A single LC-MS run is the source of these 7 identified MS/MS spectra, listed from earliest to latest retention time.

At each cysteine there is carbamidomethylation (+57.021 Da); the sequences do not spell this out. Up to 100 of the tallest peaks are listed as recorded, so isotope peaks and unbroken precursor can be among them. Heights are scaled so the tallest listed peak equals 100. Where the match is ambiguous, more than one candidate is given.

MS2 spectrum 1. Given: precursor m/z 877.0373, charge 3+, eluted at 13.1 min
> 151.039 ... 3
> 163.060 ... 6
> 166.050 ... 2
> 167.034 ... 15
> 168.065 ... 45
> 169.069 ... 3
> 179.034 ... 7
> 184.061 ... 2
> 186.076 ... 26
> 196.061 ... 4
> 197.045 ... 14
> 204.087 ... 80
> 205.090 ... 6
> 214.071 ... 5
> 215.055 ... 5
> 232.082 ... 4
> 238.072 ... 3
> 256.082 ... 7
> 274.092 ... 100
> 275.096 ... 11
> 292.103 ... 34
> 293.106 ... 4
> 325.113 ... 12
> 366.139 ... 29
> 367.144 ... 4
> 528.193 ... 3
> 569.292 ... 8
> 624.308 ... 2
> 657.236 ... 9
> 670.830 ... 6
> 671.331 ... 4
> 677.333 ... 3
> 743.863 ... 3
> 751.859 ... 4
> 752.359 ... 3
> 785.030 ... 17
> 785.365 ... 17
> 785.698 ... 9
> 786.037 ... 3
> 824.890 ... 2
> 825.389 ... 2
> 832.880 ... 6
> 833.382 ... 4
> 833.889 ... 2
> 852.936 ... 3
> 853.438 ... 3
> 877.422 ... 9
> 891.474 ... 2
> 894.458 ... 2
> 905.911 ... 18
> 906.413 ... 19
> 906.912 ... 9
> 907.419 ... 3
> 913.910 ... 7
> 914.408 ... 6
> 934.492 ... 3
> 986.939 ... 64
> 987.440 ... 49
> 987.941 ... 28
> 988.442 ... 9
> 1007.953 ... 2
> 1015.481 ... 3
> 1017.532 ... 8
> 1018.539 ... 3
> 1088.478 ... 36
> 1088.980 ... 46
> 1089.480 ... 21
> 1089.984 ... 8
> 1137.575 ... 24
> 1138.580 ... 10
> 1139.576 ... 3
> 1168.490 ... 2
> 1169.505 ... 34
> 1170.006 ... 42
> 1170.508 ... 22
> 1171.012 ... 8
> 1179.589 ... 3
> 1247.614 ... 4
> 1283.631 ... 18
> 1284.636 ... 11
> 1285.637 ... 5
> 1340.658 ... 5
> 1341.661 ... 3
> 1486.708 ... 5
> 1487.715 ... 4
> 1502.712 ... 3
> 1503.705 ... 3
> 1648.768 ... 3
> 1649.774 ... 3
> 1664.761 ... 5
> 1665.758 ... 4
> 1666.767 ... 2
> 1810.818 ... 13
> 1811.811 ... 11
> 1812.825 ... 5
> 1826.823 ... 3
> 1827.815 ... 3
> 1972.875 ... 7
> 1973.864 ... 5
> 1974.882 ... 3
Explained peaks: 168.065 is HexNAc-2H2O | 169.069 is HexNAc-2H2O 13C | 186.076 is HexNAc-H2O | 204.087 is HexNAc | 205.090 is HexNAc 13C | 274.092 is NeuAc-H2O | 275.096 is NeuAc-H2O 13C | 292.103 is NeuAc | 293.106 is NeuAc 13C | 366.139 is HexHexNAc | 367.144 is HexHexNAc 13C | 528.193 is Hex2HexNAc | 569.292 is Y1++ | 657.236 is HexHexNAcNeuAc | 670.830 is Y2++ | 671.331 is Y2++ 13C | 743.863 is Y2+Fuc++ | 751.859 is Y3++ | 752.359 is Y3++ 13C | 832.880 is Y4++ | 833.382 is Y4++ 13C | 833.889 is Y4++ 13C2 | 913.910 is Y5++ | 914.408 is Y5++ 13C | 934.492 is Y0+ | 1137.575 is Y1+ | 1138.580 is Y1+ 13C | 1139.576 is Y1+ 13C2 | 1283.631 is Y1+Fuc+ | 1284.636 is Y1+Fuc+ 13C | 1285.637 is Y1+Fuc+ 13C2 | 1340.658 is Y2+ | 1341.661 is Y2+ 13C | 1486.708 is Y2+Fuc+ | 1487.715 is Y2+Fuc+ 13C | 1502.712 is Y3+ | 1503.705 is Y3+ 13C | 1664.761 is Y4+ | 1665.758 is Y4+ 13C | 1666.767 is Y4+ 13C2 | 1826.823 is Y5+ | 1827.815 is Y5+ 13C
Sequence: KDN[Glycan:HexNAc3Hex4Fuc1NeuAc1]TTVTR (confidence 0.90)
Elemental formula: C102H173N17O62
Backbone bonds with an ion: 0 of 7

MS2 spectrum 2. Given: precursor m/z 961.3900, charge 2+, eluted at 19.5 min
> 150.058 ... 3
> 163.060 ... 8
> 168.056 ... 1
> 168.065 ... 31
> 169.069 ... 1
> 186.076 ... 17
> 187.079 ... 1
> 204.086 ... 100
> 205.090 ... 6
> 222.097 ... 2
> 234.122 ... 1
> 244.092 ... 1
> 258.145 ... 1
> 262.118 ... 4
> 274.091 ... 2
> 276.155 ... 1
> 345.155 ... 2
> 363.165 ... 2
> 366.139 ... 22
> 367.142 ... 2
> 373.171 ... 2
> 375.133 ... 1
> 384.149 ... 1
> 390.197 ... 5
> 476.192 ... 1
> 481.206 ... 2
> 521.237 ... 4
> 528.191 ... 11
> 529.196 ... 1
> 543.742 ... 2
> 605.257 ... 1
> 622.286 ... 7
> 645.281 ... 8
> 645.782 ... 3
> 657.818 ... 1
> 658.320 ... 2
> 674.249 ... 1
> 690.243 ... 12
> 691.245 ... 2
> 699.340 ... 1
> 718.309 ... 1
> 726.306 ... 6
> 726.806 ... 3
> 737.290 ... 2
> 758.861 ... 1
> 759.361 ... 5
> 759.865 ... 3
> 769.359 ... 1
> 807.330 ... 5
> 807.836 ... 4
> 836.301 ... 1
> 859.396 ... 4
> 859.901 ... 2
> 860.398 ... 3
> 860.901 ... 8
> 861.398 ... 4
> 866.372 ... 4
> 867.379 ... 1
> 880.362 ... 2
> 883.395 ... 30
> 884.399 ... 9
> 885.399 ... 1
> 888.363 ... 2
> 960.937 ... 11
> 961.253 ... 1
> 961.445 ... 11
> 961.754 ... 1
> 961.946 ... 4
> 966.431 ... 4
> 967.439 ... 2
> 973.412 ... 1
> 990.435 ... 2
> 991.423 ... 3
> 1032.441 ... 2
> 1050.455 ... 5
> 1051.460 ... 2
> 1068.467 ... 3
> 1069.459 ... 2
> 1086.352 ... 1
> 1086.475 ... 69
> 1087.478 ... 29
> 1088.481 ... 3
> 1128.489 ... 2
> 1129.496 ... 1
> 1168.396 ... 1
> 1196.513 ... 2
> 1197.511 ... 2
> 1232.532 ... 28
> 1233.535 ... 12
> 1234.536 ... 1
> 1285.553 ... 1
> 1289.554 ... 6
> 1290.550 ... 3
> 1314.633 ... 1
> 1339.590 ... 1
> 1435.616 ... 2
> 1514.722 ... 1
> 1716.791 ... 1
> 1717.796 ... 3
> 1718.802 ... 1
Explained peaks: 168.065 is HexNAc-2H2O | 169.069 is HexNAc-2H2O 13C | 186.076 is HexNAc-H2O | 187.079 is HexNAc-H2O 13C | 204.086 is HexNAc | 205.090 is HexNAc 13C | 234.122 is a2+ | 244.092 is int NE | 258.145 is y2-H2O+ | 262.118 is b2+ | 345.155 is b3-H2O+ | 363.165 is b3+ | 366.139 is HexHexNAc | 367.142 is HexHexNAc 13C | 373.171 is y3-NH3+ | 375.133 is int MNE | 390.197 is y3+ | 476.192 is b4-H2O+ | 521.237 is y4+ | 528.191 is Hex2HexNAc | 529.196 is Hex2HexNAc 13C | 543.742 is Y1++ | 605.257 is y5-NH3+ | 622.286 is y5+ | 645.281 is Y2++ | 645.782 is Y2++ 13C | 718.309 is Y2+Fuc++ | 726.306 is Y3++ | 726.806 is Y3++ 13C | 737.290 is b6+ | 769.359 is y6+ | 807.330 is Y4++ | 807.836 is Y4++ 13C | 883.395 is Y0+ | 884.399 is Y0+ 13C | 885.399 is Y0+ 13C2 | 888.363 is Y5++ | 1086.475 is Y1+ | 1087.478 is Y1+ 13C | 1088.481 is Y1+ 13C2 | 1232.532 is Y1+Fuc+ | 1233.535 is Y1+Fuc+ 13C | 1234.536 is Y1+Fuc+ 13C2 | 1289.554 is Y2+ | 1290.550 is Y2+ 13C | 1435.616 is Y2+Fuc+
Sequence: N[Glycan:HexNAc2Hex3Fuc1]FTMNEK (confidence 0.90)
Elemental formula: C77H124N12O42S
Backbone bonds with an ion: 5 of 6

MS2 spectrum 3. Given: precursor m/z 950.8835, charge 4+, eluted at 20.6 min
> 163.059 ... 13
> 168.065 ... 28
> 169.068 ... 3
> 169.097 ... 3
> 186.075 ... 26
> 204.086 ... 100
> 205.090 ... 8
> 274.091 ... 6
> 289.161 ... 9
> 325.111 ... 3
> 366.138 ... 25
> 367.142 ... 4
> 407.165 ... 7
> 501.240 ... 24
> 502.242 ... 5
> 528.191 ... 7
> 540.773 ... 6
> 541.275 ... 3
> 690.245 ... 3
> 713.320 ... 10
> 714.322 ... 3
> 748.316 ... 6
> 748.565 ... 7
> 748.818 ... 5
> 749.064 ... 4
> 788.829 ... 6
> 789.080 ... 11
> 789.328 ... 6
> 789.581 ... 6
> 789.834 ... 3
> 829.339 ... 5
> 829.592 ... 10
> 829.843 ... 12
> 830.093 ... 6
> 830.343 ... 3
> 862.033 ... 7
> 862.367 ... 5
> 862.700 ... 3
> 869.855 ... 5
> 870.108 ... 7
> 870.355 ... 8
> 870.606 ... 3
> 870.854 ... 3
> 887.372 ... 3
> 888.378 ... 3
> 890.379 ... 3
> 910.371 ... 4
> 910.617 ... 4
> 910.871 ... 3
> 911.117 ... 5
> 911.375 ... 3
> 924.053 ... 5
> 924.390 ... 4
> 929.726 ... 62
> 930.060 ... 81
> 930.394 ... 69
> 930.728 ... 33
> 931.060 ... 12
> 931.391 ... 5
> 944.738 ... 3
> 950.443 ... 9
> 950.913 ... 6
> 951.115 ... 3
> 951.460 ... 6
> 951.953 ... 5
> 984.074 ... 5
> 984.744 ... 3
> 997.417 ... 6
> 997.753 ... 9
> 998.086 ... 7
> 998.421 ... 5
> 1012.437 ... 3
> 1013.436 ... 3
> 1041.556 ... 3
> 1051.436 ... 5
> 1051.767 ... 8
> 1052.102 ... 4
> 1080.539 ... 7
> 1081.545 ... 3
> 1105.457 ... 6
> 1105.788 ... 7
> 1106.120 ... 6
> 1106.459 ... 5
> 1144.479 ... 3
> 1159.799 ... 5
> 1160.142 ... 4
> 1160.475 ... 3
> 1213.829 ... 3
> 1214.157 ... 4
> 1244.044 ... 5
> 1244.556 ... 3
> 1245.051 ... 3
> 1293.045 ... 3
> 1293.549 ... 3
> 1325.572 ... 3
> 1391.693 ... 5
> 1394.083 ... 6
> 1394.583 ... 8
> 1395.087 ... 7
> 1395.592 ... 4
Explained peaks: 168.065 is HexNAc-2H2O | 169.068 is HexNAc-2H2O 13C | 169.097 is int PA | 186.075 is HexNAc-H2O | 204.086 is HexNAc | 205.090 is HexNAc 13C | 289.161 is y3+ | 366.138 is HexHexNAc | 367.142 is HexHexNAc 13C | 501.240 is y5+ | 502.242 is y5+ 13C | 528.191 is Hex2HexNAc | 540.773 is y11++ | 541.275 is y11++ 13C | 713.320 is y7+ | 714.322 is y7+ 13C | 748.316 is Y2++++ | 748.565 is Y2++++ 13C | 748.818 is Y2++++ 13C2 | 749.064 is Y2++++ 13C3 | 788.829 is Y3++++ | 789.080 is Y3++++ 13C | 789.328 is Y3++++ 13C2 | 789.581 is Y3++++ 13C3 | 829.339 is Y4++++ | 829.592 is Y4++++ 13C | 829.843 is Y4++++ 13C2 | 830.093 is Y4++++ 13C3 | 862.033 is Y0+++ | 862.367 is Y0+++ 13C | 862.700 is Y0+++ 13C2 | 869.855 is Y5++++ | 870.108 is Y5++++ 13C | 870.355 is Y5++++ 13C2 | 870.606 is Y5++++ 13C3 | 929.726 is Y1+++ | 930.060 is Y1+++ 13C | 930.394 is Y1+++ 13C2 | 930.728 is Y1+++ 13C3 | 997.417 is Y2+++ | 997.753 is Y2+++ 13C | 998.086 is Y2+++ 13C2 | 998.421 is Y2+++ 13C3 | 1051.436 is Y3+++ | 1051.767 is Y3+++ 13C | 1052.102 is Y3+++ 13C2 | 1080.539 is y11+ | 1081.545 is y11+ 13C | 1105.457 is Y4+++ | 1105.788 is Y4+++ 13C | 1106.120 is Y4+++ 13C2 | 1106.459 is Y4+++ 13C3 | 1394.083 is Y1++ | 1394.583 is Y1++ 13C | 1395.087 is Y1++ 13C2 | 1395.592 is Y1++ 13C3
Sequence: DSEAFCHANCSGPAPAAKPDPDGGR plus an N-glycan near 1216 Da; its composition is open (confidence 0.90)

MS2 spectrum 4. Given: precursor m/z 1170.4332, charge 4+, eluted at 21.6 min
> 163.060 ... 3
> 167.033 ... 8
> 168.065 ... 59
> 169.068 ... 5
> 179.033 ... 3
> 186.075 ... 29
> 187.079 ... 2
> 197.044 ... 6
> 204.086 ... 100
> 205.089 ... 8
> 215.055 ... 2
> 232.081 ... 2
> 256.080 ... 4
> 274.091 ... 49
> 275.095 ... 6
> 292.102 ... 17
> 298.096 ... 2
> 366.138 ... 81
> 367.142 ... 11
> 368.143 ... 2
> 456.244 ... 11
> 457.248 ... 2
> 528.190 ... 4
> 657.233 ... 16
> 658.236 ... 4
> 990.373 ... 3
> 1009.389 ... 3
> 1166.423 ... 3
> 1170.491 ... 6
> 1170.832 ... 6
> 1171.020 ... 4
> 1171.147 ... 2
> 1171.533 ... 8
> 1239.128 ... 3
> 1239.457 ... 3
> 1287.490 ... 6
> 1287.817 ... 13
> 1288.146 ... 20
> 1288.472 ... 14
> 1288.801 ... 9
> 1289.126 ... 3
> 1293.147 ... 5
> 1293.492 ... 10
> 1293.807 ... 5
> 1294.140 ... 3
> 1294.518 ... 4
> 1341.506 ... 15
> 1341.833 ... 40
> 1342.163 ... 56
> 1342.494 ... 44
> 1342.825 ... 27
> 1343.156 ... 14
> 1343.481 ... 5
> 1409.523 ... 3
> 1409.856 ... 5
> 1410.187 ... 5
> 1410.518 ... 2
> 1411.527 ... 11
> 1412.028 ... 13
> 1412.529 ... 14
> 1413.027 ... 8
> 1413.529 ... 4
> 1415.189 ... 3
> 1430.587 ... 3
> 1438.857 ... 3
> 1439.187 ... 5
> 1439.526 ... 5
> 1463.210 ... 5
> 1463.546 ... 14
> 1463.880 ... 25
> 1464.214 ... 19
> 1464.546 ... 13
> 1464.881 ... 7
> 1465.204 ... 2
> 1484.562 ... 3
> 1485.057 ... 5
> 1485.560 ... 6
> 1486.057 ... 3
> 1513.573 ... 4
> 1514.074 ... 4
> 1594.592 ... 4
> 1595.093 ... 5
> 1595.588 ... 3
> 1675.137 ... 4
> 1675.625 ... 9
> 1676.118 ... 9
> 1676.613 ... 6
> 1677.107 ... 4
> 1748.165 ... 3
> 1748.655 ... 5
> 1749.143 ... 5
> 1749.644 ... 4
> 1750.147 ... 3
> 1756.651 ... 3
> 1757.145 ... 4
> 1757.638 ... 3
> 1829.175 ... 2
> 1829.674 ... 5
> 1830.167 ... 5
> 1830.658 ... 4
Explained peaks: 168.065 is HexNAc-2H2O | 169.068 is HexNAc-2H2O 13C | 186.075 is HexNAc-H2O | 187.079 is HexNAc-H2O 13C | 204.086 is HexNAc | 205.089 is HexNAc 13C | 274.091 is NeuAc-H2O | 275.095 is NeuAc-H2O 13C | 292.102 is NeuAc | 298.096 is b2+ | 366.138 is HexHexNAc | 367.142 is HexHexNAc 13C | 368.143 is HexHexNAc 13C2 | 456.244 is y4+ | 457.248 is y4+ 13C | 528.190 is Hex2HexNAc | 657.233 is HexHexNAcNeuAc | 658.236 is HexHexNAcNeuAc 13C | 1009.389 is y18-H2O++ | 1411.527 is Y1++ | 1412.028 is Y1++ 13C | 1412.529 is Y1++ 13C2 | 1413.027 is Y1++ 13C3 | 1430.587 is y12+ | 1484.562 is Y1+Fuc++ | 1485.057 is Y1+Fuc++ 13C | 1485.560 is Y1+Fuc++ 13C2 | 1486.057 is Y1+Fuc++ 13C3
Sequence: HCDGN[Glycan:HexNAc4Hex5Fuc1NeuAc1]VSSCGDHPSEGCFCPPDK (confidence 0.90)
Elemental formula: C182H280N38O97S4
Backbone bonds with an ion: 3 of 22

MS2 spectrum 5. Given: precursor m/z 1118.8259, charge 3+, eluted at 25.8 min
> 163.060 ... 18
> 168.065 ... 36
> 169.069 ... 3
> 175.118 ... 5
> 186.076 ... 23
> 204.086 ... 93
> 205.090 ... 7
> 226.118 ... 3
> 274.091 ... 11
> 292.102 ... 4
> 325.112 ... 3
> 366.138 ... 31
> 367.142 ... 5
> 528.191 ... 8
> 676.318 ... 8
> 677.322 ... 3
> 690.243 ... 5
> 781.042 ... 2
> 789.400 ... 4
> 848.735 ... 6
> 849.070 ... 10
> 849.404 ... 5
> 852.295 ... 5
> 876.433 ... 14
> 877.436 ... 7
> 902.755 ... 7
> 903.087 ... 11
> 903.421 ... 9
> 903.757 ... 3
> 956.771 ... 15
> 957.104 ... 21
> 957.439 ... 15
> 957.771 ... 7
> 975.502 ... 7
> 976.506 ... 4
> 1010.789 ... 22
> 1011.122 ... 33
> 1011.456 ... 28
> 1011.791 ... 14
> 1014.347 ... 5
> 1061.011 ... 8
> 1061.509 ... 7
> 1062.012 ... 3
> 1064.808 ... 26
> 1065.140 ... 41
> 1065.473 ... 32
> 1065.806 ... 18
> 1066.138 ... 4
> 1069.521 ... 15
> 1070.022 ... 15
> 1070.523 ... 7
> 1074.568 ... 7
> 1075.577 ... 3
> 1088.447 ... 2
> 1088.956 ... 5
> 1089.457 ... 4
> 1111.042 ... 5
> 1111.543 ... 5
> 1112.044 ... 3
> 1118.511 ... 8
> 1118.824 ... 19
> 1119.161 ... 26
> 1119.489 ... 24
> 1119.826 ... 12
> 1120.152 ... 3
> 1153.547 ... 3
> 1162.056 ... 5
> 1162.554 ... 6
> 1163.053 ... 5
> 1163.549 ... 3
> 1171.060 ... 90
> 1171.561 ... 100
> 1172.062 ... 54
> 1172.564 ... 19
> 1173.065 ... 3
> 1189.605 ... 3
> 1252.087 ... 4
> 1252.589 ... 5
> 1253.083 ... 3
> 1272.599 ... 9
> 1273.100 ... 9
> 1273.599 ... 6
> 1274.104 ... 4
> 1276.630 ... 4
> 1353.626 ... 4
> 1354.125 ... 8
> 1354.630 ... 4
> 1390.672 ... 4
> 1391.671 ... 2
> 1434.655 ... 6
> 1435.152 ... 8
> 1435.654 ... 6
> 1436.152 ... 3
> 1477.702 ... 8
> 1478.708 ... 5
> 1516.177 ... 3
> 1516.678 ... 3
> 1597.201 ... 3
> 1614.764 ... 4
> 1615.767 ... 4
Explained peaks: 168.065 is HexNAc-2H2O | 169.069 is HexNAc-2H2O 13C | 175.118 is y1+ | 186.076 is HexNAc-H2O | 204.086 is HexNAc | 205.090 is HexNAc 13C | 226.118 is int PQ | 366.138 is HexHexNAc | 367.142 is HexHexNAc 13C | 528.191 is Hex2HexNAc | 676.318 is y5+ | 677.322 is y5+ 13C | 781.042 is Y1+++ | 789.400 is y6+ | 848.735 is Y2+++ | 849.070 is Y2+++ 13C | 849.404 is Y2+++ 13C2 | 876.433 is y7+ | 877.436 is y7+ 13C | 902.755 is Y3+++ | 903.087 is Y3+++ 13C | 903.421 is Y3+++ 13C2 | 903.757 is Y3+++ 13C3 | 956.771 is Y4+++ | 957.104 is Y4+++ 13C | 957.439 is Y4+++ 13C2 | 957.771 is Y4+++ 13C3 | 975.502 is y8+ | 976.506 is y8+ 13C | 1010.789 is Y5+++ | 1011.122 is Y5+++ 13C | 1011.456 is Y5+++ 13C2 | 1011.791 is Y5+++ 13C3 | 1069.521 is Y0++ | 1070.022 is Y0++ 13C | 1070.523 is Y0++ 13C2 | 1074.568 is y9+ | 1075.577 is y9+ 13C | 1118.824 is precursor+++ | 1119.161 is precursor+++ 13C | 1119.489 is precursor+++ 13C2 | 1119.826 is precursor+++ 13C3 | 1171.060 is Y1++ | 1171.561 is Y1++ 13C | 1172.062 is Y1++ 13C2 | 1172.564 is Y1++ 13C3 | 1189.605 is y10+ | 1272.599 is Y2++ | 1273.100 is Y2++ 13C | 1273.599 is Y2++ 13C2 | 1274.104 is Y2++ 13C3 | 1276.630 is y11+ | 1353.626 is Y3++ | 1354.125 is Y3++ 13C | 1354.630 is Y3++ 13C2 | 1390.672 is y12+ | 1391.671 is y12+ 13C | 1434.655 is Y4++ | 1435.152 is Y4++ 13C | 1435.654 is Y4++ 13C2 | 1436.152 is Y4++ 13C3 | 1477.702 is y13+ | 1478.708 is y13+ 13C | 1614.764 is y14+ | 1615.767 is y14+ 13C
Sequence: APQLNHSNSDVVSINCNIR plus an N-glycan near 1216 Da; its composition is open (confidence 0.90)

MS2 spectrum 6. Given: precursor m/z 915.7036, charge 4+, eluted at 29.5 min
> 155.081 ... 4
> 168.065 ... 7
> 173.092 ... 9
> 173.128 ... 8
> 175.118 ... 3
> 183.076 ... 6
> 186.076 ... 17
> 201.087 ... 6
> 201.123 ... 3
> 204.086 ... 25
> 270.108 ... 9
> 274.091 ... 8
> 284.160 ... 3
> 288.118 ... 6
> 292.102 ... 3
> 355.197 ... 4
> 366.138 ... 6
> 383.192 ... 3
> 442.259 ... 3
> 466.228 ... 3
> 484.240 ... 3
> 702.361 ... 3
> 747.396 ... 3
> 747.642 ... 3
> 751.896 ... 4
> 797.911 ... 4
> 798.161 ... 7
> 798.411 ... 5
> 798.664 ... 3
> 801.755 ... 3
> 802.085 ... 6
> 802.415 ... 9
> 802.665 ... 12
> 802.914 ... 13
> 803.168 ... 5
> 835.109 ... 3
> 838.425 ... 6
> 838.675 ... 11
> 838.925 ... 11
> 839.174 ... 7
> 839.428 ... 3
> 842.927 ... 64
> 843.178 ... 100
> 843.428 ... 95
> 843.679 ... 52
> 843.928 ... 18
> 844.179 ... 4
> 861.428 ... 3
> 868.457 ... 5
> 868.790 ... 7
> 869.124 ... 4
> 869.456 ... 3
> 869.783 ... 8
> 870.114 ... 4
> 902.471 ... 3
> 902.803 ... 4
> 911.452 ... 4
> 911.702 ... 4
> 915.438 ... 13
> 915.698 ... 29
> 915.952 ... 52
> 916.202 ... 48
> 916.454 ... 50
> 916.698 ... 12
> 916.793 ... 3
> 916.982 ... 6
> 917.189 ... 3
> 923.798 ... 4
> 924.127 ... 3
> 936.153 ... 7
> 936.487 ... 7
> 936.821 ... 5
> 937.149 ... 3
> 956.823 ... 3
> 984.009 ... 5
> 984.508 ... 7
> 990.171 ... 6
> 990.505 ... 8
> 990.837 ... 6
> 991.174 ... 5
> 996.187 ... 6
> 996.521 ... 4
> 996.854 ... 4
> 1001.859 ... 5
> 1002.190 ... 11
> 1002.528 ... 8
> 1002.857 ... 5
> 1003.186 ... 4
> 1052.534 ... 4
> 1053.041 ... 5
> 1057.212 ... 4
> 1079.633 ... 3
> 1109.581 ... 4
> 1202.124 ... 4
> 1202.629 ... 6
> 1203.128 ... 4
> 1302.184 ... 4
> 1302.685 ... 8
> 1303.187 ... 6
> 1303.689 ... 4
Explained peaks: 168.065 is HexNAc-2H2O | 173.092 is a2+ | 175.118 is y1+ | 183.076 is b2-H2O+ | 186.076 is HexNAc-H2O | 201.087 is b2+ | 204.086 is HexNAc | 270.108 is b3-H2O+ | 274.091 is NeuAc-H2O | 288.118 is b3+ | 292.102 is NeuAc | 366.138 is HexHexNAc | 383.192 is b4-H2O+ | 442.259 is y8++ | 484.240 is b5-H2O+ | 801.755 is y23+++ | 802.085 is y23+++ 13C | 802.415 is y23+++ 13C2 | 868.457 is y25+++ | 868.790 is y25+++ 13C | 869.124 is y25+++ 13C2 | 869.456 is y25+++ 13C3 | 915.698 is precursor++++ | 915.952 is precursor++++ 13C | 916.202 is precursor++++ 13C2 | 916.454 is precursor++++ 13C3 | 984.009 is y19++ | 984.508 is y19++ 13C | 1001.859 is Y0+++ | 1002.190 is Y0+++ 13C | 1002.528 is Y0+++ 13C2 | 1002.857 is Y0+++ 13C3 | 1052.534 is y20++ | 1053.041 is y20++ 13C | 1079.633 is y10+ | 1202.124 is y23++ | 1202.629 is y23++ 13C | 1203.128 is y23++ 13C2 | 1302.184 is y25++ | 1302.685 is y25++ 13C | 1303.187 is y25++ 13C2 | 1303.689 is y25++ 13C3
Sequence: EASITVSVLHGTHSGPSYTPVPGSTRPIR, carrying O-linked sugar of composition HexNAc1Hex1NeuAc1 (+656.228 Da) at an undetermined site (confidence 0.90)

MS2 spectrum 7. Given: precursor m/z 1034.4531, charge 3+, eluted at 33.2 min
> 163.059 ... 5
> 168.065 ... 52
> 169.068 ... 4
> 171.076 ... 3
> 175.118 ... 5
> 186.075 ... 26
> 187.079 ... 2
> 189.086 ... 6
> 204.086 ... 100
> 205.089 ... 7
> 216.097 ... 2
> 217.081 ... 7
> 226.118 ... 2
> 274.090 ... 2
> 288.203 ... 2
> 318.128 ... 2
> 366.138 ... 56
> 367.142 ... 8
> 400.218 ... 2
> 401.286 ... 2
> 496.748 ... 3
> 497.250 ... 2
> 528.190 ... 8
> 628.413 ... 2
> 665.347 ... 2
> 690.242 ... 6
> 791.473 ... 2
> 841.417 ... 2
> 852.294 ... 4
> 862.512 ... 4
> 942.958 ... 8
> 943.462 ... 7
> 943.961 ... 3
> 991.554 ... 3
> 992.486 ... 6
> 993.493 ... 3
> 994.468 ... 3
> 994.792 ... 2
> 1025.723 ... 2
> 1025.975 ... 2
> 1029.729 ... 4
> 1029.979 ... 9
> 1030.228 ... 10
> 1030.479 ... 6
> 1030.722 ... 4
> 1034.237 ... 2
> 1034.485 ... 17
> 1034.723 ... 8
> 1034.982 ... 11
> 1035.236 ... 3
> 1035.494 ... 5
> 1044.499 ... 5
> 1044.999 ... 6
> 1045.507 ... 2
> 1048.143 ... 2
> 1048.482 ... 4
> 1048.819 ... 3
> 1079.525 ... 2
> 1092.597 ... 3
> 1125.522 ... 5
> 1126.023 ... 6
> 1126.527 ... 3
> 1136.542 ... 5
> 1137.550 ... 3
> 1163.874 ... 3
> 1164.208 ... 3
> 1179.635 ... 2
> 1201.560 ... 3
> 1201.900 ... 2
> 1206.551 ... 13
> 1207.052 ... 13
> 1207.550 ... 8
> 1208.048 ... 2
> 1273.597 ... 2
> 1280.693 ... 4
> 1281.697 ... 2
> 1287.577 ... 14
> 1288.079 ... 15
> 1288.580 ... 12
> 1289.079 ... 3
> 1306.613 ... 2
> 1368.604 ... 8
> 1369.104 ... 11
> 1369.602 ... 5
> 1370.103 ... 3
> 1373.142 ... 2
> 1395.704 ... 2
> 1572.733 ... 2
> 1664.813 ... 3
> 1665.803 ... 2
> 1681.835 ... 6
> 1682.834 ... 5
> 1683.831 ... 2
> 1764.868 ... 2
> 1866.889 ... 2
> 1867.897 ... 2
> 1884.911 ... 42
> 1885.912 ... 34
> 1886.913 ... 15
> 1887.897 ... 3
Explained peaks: 168.065 is HexNAc-2H2O | 169.068 is HexNAc-2H2O 13C | 171.076 is int TS-H2O | 175.118 is y1+ | 186.075 is HexNAc-H2O | 187.079 is HexNAc-H2O 13C | 189.086 is int TS | 204.086 is HexNAc | 205.089 is HexNAc 13C | 217.081 is int DT | 288.203 is y2+ | 318.128 is int STE | 366.138 is HexHexNAc | 367.142 is HexHexNAc 13C | 401.286 is y3+ | 528.190 is Hex2HexNAc | 628.413 is y5+ | 791.473 is y6+ | 841.417 is Y0++ | 862.512 is y7+ | 942.958 is Y1++ | 943.462 is Y1++ 13C | 943.961 is Y1++ 13C2 | 991.554 is y8+ | 1044.499 is Y2++ | 1044.999 is Y2++ 13C | 1045.507 is Y2++ 13C2 | 1092.597 is y9+ | 1125.522 is Y3++ | 1126.023 is Y3++ 13C | 1126.527 is Y3++ 13C2 | 1179.635 is y10+ | 1206.551 is Y4++ | 1207.052 is Y4++ 13C | 1207.550 is Y4++ 13C2 | 1208.048 is Y4++ 13C3 | 1280.693 is y11+ | 1281.697 is y11+ 13C | 1287.577 is Y5++ | 1288.079 is Y5++ 13C | 1288.580 is Y5++ 13C2 | 1289.079 is Y5++ 13C3 | 1395.704 is y12+ | 1681.835 is Y0+ | 1682.834 is Y0+ 13C | 1683.831 is Y0+ 13C2 | 1884.911 is Y1+ | 1885.912 is Y1+ 13C | 1886.913 is Y1+ 13C2
Sequence: TAN[Glycan:HexNAc3Hex5]DTSTEAYNLLLR (confidence 0.90)
Elemental formula: C125H205N23O67
Backbone bonds with an ion: 11 of 14

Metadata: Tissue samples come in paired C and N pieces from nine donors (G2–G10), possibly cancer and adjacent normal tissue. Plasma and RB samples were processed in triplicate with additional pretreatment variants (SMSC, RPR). The sample was digested using trypsin. For these spectra the fragmentation method was HCD.